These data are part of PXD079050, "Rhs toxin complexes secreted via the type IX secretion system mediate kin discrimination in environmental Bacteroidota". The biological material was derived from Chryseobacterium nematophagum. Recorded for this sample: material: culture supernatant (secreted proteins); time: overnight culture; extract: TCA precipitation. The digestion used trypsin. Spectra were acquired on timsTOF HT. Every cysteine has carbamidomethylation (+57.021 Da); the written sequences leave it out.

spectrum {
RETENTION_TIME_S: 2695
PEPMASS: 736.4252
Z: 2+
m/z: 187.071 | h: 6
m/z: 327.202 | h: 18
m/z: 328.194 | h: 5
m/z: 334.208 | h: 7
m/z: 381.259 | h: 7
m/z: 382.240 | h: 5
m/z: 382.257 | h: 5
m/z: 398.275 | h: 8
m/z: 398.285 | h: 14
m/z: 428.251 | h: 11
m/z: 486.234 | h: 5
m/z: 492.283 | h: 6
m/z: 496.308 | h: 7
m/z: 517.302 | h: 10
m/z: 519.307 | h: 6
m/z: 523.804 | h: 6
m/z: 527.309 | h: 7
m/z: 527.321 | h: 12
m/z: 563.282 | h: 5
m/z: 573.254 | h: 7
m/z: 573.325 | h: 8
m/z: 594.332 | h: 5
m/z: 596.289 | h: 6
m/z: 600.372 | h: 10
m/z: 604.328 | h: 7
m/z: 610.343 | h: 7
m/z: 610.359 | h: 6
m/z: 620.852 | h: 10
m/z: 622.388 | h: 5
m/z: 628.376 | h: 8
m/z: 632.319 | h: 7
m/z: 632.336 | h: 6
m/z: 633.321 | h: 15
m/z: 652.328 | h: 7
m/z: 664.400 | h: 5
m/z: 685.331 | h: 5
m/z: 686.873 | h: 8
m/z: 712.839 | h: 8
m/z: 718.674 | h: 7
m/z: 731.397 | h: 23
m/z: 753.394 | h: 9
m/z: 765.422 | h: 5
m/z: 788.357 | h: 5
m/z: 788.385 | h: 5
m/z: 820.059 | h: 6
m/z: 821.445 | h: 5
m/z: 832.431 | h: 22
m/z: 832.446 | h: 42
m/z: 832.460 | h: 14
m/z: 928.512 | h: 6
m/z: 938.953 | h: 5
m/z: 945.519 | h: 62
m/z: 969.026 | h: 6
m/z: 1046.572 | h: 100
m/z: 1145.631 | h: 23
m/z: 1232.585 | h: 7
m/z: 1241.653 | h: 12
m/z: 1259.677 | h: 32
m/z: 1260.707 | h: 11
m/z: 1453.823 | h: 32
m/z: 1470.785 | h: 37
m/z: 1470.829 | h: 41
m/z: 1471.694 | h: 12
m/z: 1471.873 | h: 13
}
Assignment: IVNVTLTVDEQLK
Confidence: 99%
Modifications: none; Formula: C65H114N16O22; Theoretical neutral mass: 1470.8294 Da; Bonds covered: 8 of 12; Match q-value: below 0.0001; From protein: Malate dehydrogenase (D1631_07460, A0A3M7LBH1); Position in protein: 279-291; Species: Chryseobacterium nematophagum; Neutral mass: 1470.836 Da; Stretches of unproven order: I1-V2, E10-K13
What each peak is: 327.202 -> b3; 428.251 -> NVTL internal; 517.302 -> y4; 527.321 -> b5; 573.325 -> y10^2+; 622.388 -> b6-H2O; 632.319 -> y5; 731.397 -> y6; 832.446 -> y7; 928.512 -> y8-NH3; 945.519 -> y8; 1046.572 -> y9; 1145.631 -> y10; 1241.653 -> y11-H2O; 1259.677 -> y11